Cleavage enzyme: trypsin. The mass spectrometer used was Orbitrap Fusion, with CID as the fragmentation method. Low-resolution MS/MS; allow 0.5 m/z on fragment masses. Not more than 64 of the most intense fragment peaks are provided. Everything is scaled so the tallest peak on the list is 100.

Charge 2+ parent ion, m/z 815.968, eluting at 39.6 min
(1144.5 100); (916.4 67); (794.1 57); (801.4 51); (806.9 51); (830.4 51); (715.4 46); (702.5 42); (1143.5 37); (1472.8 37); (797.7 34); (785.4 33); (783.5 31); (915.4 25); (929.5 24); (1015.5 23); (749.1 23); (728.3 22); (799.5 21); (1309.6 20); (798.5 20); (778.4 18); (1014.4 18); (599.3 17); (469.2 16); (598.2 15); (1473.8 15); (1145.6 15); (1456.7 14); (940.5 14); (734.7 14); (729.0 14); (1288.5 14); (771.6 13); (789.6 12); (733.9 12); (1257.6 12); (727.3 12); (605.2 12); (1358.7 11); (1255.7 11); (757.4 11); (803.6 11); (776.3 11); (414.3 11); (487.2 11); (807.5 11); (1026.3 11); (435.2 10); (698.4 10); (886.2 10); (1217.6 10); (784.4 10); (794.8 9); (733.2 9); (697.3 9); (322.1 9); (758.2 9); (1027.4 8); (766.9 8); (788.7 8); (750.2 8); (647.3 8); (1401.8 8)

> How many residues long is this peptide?
11 residues.

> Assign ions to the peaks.
916.4	y7
801.4	y6
806.9	p-H2O 2+
830.4	b5
715.4	b4
702.5	y5
929.5	b6
1014.4	y8-NH3
1288.5	y10
605.2	y4
1255.7	b10
414.3	b2
1217.6	y9
697.3	b4-H2O

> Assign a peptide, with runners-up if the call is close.
[TMT6plex]-LAWDDVPAGTK[TMT6plex] (prob. 99%)

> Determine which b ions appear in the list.
b2, b4, b5, b6 and b10.

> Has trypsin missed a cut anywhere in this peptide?
Missed sites: 0.